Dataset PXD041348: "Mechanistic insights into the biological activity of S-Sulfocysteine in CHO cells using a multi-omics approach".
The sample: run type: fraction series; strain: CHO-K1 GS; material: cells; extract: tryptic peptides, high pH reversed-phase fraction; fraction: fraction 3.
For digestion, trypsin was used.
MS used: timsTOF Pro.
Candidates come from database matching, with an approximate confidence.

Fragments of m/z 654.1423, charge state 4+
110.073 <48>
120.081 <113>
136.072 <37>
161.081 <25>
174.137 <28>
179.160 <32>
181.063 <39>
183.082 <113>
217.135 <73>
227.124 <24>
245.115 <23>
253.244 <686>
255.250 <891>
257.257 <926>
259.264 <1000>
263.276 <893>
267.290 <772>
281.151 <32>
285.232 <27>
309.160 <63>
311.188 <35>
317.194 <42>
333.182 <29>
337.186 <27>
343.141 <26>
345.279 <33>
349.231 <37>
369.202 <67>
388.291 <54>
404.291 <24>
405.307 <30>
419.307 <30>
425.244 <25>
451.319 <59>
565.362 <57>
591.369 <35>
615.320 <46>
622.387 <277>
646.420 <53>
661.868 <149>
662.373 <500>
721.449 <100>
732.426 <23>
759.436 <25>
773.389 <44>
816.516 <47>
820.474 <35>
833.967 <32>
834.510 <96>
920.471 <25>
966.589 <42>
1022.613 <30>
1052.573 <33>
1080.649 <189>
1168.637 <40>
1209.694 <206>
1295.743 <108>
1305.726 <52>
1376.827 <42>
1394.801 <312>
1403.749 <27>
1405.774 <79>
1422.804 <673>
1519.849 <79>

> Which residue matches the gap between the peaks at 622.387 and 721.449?
The difference is 99.062, which corresponds to valine (V), residue mass 99.068.

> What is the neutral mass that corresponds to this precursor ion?
First m/z − 1.00728, then × 4: 2612.540 Da.

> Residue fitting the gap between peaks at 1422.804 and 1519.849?
The match is proline (P): gap 97.045, residue mass 97.053.

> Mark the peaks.
120.08 -> imm. F | 451.32 -> y1 | 565.36 -> y2 | 622.39 -> y3 | 662.37 -> b6^2 | 721.45 -> y4 | 833.97 -> b9^2 | 1080.65 -> b4 | 1209.69 -> b5 | 1305.73 -> b6-H2O | 1394.80 -> a7 | 1405.77 -> b7-NH3 | 1422.80 -> b7 | 1519.85 -> b8

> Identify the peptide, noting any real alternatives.
- [+304.2071]-VK[+304.2071]EDENVPFLLVGNK[+304.2071] (high)